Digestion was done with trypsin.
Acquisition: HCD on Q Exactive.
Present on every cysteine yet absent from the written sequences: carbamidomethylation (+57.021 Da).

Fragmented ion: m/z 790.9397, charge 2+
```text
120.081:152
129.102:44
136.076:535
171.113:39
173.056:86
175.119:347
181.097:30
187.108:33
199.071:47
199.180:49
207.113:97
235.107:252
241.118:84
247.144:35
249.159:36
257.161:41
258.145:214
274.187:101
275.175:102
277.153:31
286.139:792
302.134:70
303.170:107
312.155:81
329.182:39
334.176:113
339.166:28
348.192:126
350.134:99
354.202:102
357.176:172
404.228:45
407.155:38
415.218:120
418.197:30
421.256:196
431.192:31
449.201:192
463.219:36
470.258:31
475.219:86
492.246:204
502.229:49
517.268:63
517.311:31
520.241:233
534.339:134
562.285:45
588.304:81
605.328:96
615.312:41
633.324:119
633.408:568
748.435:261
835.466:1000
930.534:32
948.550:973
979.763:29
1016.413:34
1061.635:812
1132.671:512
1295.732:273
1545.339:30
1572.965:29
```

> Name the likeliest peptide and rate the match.
DGLYALISDVLFVR (99%)

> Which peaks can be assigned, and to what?
imm F at 120.081, imm Y at 136.076, internal-GL at 171.113, b2 at 173.056, y1 at 175.119, internal-YA-CO at 207.113, internal-YA at 235.107, internal-FV at 247.144, internal-LY-CO at 249.159, y2-NH3 at 257.161, a3 at 258.145, y2 at 274.187, internal-LY at 277.153, b3 at 286.139, internal-SDV at 302.134, internal-GLY at 334.176, internal-LYA at 348.192, y3-NH3 at 404.228, internal-ISDV at 415.218, y3 at 421.256, b4-H2O at 431.192, b4 at 449.201, a5 at 492.246, b5-H2O at 502.229, y4-NH3 at 517.311, b5 at 520.241, y4 at 534.339, a6 at 605.328, b6-H2O at 615.312, b6 at 633.324, y5 at 633.408, y6 at 748.435, y7 at 835.466, y8-H2O at 930.534, y8 at 948.550, y9 at 1061.635, y10 at 1132.671, y11 at 1295.732

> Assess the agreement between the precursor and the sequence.
By calculation the m/z is 790.9378, which means an error of +2.4 ppm.

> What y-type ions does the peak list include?
y1, y2, y3, y4, y5, y6, y7, y8, y9, y10 and y11.

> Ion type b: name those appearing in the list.
b2, b3, b4, b5 and b6.